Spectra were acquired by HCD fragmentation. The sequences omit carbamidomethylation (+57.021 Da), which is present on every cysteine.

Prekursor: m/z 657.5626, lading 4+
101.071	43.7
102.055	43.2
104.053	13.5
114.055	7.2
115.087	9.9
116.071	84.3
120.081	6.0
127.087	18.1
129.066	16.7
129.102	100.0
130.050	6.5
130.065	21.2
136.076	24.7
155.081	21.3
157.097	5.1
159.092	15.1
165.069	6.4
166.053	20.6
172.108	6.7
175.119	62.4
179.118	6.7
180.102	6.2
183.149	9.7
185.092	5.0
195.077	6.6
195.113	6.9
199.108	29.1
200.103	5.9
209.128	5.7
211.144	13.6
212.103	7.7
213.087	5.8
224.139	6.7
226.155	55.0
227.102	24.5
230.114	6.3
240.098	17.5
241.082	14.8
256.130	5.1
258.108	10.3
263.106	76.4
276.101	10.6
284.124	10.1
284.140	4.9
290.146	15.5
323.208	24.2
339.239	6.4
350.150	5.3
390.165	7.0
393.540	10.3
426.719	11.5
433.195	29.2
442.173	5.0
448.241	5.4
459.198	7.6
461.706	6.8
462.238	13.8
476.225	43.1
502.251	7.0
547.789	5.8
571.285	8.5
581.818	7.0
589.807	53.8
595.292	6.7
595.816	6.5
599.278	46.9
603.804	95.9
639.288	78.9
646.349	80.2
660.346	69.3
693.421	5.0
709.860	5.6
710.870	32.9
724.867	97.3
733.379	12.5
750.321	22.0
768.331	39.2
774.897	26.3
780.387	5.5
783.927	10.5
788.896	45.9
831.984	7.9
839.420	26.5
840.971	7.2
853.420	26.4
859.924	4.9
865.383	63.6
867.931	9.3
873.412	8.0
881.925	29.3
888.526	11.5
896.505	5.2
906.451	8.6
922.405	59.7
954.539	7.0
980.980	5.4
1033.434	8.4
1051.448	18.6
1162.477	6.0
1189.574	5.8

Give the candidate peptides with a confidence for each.
1. SPREEPRAPWIEQEGPEYWDR, 99%

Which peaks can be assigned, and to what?
imm(Q) = 101.071; imm(E) = 102.055; int(GP-CO) = 127.087; imm(Y) = 136.076; int(GP) = 155.081; a2 = 157.097; imm(W) = 159.092; y1 = 175.119; b2 = 185.092; int(EP-CO) = 199.108; int(EP) = 227.102; int(EQ-CO) = 230.114; int(EQ-H2O) = 240.098; int(EQ) = 258.108; int(EGP) = 284.124; int(PW) = 284.140; y2 = 290.146; int(YW) = 350.150; int(PEY) = 390.165; b7(2+) = 426.719; y6(2+) = 433.195; y3-NH3 = 459.198; y7(2+) = 461.706; b8(2+) = 462.238; y3 = 476.225; b9-NH3(2+) = 502.251; a5 = 571.285; b10-NH3(2+) = 595.292; b5 = 599.278; b10(2+) = 603.804; y4 = 639.288; b11(2+) = 660.346; b12(2+) = 724.867; y5-H2O = 750.321; y5 = 768.331; b13-NH3(2+) = 780.387; b13(2+) = 788.896; b14(2+) = 853.420; y6 = 865.383; b15-NH3(2+) = 873.412; b15(2+) = 881.925; b8-NH3 = 906.451; y7 = 922.405; y8-H2O = 1033.434; y8 = 1051.448; y9-NH3 = 1162.477; b10-NH3 = 1189.574